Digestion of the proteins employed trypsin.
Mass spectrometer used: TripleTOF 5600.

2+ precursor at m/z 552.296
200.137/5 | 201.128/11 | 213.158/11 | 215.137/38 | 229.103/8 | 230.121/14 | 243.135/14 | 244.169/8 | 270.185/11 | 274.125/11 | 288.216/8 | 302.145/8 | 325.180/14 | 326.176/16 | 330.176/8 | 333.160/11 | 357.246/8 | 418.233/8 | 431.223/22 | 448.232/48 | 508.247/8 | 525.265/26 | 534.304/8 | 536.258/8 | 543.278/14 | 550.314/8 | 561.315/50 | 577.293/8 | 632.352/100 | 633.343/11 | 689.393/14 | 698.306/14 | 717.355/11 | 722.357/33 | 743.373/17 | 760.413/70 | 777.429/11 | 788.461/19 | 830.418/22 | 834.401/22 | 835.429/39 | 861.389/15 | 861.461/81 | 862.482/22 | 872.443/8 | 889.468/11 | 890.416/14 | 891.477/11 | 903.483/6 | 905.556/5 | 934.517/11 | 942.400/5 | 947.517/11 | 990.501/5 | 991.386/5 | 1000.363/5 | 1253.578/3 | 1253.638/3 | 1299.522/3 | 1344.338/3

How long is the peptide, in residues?
9 residues.

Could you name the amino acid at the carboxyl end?
R, that is, arginine.

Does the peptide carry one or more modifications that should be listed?
Yes, the peptide has carbamidomethylation on C7.

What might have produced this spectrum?
ELTQAIC(cam)LR
How sure: 0.99

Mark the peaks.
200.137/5 [none] | 201.128/11 [none] | 213.158/11 [none] | 215.137/38 [a2] | 229.103/8 [none] | 230.121/14 [none] | 243.135/14 [b2] | 244.169/8 [none] | 270.185/11 [none] | 274.125/11 [internal IC(cam)] | 288.216/8 [none] | 302.145/8 [none] | 325.180/14 [none] | 326.176/16 [b3-H2O] | 330.176/8 [none] | 333.160/11 [none] | 357.246/8 [none] | 418.233/8 [none] | 431.223/22 [none] | 448.232/48 [y3] | 508.247/8 [none] | 525.265/26 [b5-H2O] | 534.304/8 [none] | 536.258/8 [none] | 543.278/14 [b5] | 550.314/8 [none] | 561.315/50 [y4] | 577.293/8 [none] | 632.352/100 [y5] | 633.343/11 [none] | 689.393/14 [none] | 698.306/14 [none] | 717.355/11 [none] | 722.357/33 [none] | 743.373/17 [y6-NH3] | 760.413/70 [y6] | 777.429/11 [none] | 788.461/19 [none] | 830.418/22 [none] | 834.401/22 [none] | 835.429/39 [none] | 861.389/15 [none] | 861.461/81 [y7] | 862.482/22 [none] | 872.443/8 [none] | 889.468/11 [none] | 890.416/14 [none] | 891.477/11 [none] | 903.483/6 [none] | 905.556/5 [none] | 934.517/11 [none] | 942.400/5 [none] | 947.517/11 [none] | 990.501/5 [none] | 991.386/5 [none] | 1000.363/5 [none] | 1253.578/3 [none] | 1253.638/3 [none] | 1299.522/3 [none] | 1344.338/3 [none]

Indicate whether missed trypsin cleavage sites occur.
No missed cleavages.

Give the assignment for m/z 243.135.
At m/z 243.135: b2, corresponding to the first 2 residues (EL), charge 1+.